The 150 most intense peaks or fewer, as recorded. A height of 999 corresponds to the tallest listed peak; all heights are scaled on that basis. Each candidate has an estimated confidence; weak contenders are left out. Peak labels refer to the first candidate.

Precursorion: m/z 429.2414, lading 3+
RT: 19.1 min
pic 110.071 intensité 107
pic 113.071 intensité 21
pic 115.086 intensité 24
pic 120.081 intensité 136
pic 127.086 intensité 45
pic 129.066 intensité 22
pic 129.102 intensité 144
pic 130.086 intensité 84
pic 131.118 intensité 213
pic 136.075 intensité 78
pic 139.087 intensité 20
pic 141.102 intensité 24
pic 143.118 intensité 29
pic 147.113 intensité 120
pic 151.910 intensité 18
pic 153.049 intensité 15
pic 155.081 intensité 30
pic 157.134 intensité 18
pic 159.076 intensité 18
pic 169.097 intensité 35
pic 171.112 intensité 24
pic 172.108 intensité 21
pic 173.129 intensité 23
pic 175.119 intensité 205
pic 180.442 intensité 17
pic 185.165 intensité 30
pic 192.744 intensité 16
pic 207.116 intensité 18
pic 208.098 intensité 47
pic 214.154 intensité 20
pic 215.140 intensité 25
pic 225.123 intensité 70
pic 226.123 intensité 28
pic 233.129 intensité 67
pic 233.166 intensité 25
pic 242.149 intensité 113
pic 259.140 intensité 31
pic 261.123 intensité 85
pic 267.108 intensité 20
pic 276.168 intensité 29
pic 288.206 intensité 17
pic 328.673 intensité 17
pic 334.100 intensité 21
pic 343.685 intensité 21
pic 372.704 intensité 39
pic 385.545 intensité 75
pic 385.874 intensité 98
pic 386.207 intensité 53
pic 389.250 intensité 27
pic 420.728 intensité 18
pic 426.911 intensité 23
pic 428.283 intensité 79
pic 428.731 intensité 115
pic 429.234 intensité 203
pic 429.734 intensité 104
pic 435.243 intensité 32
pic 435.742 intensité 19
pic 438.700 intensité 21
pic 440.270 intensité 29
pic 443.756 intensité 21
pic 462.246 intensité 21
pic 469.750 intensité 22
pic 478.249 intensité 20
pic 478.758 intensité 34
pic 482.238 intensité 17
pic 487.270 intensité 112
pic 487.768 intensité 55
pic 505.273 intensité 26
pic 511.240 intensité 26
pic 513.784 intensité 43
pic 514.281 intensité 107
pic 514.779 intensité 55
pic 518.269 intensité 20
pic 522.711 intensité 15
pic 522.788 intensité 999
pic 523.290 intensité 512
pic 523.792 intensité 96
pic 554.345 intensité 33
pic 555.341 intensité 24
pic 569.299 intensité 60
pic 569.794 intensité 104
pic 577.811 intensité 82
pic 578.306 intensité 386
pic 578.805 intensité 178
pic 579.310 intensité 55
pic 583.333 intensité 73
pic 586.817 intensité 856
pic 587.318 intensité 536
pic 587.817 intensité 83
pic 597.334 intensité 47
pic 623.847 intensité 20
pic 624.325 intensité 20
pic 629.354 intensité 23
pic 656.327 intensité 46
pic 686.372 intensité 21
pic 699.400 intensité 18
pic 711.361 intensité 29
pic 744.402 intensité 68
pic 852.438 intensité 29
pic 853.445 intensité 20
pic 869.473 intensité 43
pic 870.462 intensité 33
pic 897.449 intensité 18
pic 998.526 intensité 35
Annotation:
175.12  y1+ +R
276.17  y2+ +T
389.25  y3+ +I
583.33  y5+ +GH
443.76  y7++ +FR
487.27  y8++ +S
522.79  y9++ +A
586.82  y10++ +Q
242.15  b2+ +IQ
259.14  y2-NH3+
869.47  y7-NH3+
435.24  y7-NH3++
478.76  y8-NH3++
513.78  y9-H2O++
577.81  y10-H2O++
578.31  y10-NH3++
225.12  b2-NH3+
343.69  b6-NH3++
214.15  a2+
159.08  AS internal
215.14  IT internal
462.25  ASFR internal
110.07  imm. H
120.08  imm. F
435.74  y7-NH3++ isotope
487.77  y8++ isotope
523.29  y9++ isotope
523.79  y9++ 2nd isotope
578.81  y10-NH3++ isotope
579.31  y10-NH3++ 2nd isotope
587.32  y10++ isotope
587.82  y10++ 2nd isotope
Interpretation: IQASFRGHITR - 99%
Calculated mass: 1284.7051 Da; Precursor error: -2.1 ppm; Cleavages seen: 8 of 10; Neutral mass: 1284.702 Da; Residues the ladder does not order: F5-R6, G7-H8

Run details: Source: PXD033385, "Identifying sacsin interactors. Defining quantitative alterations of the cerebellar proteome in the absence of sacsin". The study's record names Homo sapiens and Mus musculus. Experimental condition: strain: C57BL/6; material: cerebellum; genotype: Sacs knockout; extract: whole tissue lysate (8 M urea); method: Orbitrap Exploris 480. The digesting enzyme was trypsin. Note that fragmentation was by HCD.